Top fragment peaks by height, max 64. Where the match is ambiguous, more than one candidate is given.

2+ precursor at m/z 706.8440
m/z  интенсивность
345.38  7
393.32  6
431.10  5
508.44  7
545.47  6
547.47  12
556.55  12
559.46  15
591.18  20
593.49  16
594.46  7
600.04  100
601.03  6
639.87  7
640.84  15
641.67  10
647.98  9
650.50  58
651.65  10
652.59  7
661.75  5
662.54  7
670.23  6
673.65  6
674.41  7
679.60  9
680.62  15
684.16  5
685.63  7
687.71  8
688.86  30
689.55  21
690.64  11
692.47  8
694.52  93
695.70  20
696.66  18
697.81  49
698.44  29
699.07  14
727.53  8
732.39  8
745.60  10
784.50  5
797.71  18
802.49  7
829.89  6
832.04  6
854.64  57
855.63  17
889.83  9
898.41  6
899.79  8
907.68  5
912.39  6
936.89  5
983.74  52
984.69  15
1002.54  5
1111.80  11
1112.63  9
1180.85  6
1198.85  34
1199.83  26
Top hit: TISQEGFGSLW[+31.9898]R
Match confidence: 0.90
PTMs: dioxidation on W11
Molecular formula: C62H93N17O21
Monoisotopic mass: 1411.6732 Da
Precursor error: +0.2 ppm
Share of listed intensity explained: 54%
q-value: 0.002
From protein: ADP/ATP translocase (SELMODRAFT_230650, D8R367)
Taxon: Selaginella moellendorffii
Peak assignments: y2 at 393.32, y9++ at 556.55, b5 at 559.46, y10-H2O++ at 591.18, y4 at 593.49, y4 13C at 594.46, y10++ at 600.04, y5 at 650.50, y5 13C at 651.65, parent-H2O++ at 697.81, b7-H2O at 745.60, y6 at 797.71, b8-H2O at 802.49, y7 at 854.64, y7 13C at 855.63, b9 at 907.68, y8 at 983.74, y8 13C at 984.69, y9 at 1111.80, y9 13C at 1112.63, y10-H2O at 1180.85, y10 at 1198.85, y10 13C at 1199.83

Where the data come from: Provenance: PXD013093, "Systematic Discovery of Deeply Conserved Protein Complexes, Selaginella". Source organism: Selaginella moellendorffii. The sample: run type: fraction series; material: green tissue; extract: native protein extract, size exclusion chromatography; fraction: SEC fraction 03. The protease here was trypsin. Data acquired on Orbitrap Fusion Lumos. Expect fragment mass errors of up to 0.5 m/z.